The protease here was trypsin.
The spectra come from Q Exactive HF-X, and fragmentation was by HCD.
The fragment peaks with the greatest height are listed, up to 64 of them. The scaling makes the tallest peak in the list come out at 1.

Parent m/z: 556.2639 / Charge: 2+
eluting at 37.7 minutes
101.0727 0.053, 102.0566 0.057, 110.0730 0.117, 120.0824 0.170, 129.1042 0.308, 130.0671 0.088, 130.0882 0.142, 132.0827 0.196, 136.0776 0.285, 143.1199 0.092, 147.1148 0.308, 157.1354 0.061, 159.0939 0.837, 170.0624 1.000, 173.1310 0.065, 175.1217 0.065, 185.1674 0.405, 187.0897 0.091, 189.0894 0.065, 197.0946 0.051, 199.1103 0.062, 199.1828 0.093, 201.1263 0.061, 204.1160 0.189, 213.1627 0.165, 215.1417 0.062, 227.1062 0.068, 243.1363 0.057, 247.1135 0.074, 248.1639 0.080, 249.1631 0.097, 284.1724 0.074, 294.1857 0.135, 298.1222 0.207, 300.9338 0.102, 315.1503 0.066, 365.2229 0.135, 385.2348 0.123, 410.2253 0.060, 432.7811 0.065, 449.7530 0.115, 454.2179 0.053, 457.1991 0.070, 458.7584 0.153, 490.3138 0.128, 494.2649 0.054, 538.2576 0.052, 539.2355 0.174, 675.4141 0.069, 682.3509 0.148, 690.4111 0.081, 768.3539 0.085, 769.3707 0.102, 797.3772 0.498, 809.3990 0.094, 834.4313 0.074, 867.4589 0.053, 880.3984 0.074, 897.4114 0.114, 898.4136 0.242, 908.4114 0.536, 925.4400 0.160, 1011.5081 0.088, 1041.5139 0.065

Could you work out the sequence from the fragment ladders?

Taking the precursor at m/z 556.2639 with its charge of 2+, we get a neutral mass of 1110.513 Da.

From the C-terminus, the y series, with water plus one proton (19.018) as its origin:
y1 147.1148: +128.0970 = K
y2 294.1857: +147.0709 = F
y3 365.2229: +71.0372 = A
y4 494.2649: +129.0420 = E
y6 682.3509: +188.0860 = perhaps S + T (order unknown)
y7 797.3772: +115.0263 = D
y8 925.4400: +128.0628 = Q
From: last y ion; to: whole peptide (MH+); difference: 186.08 = W

Reading, N- to C-terminus: WQD[188.0860]EAFK (unresolved stretches are given as masses).

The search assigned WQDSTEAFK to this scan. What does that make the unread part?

188.0860 = ST (calculated 188.080)
Calculated mass 1110.498 Da; observed 1110.513 Da.

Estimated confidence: 99%
Peak identities: 159.0939 is imm. W, 908.4114 is y8-NH3, 797.3772 is y7, 129.1042 is y1-H2O, 147.1148 is y1, 298.1222 is b2-NH3, 120.0824 is imm. F, 925.4400 is y8, 682.3509 is y6, 130.0882 is y1-NH3, 294.1857 is y2, 365.2229 is y3, 315.1503 is b2, 102.0566 is imm. E, 494.2649 is y4, 101.0727 is imm. Q, 454.2179 is y8-H2O^2+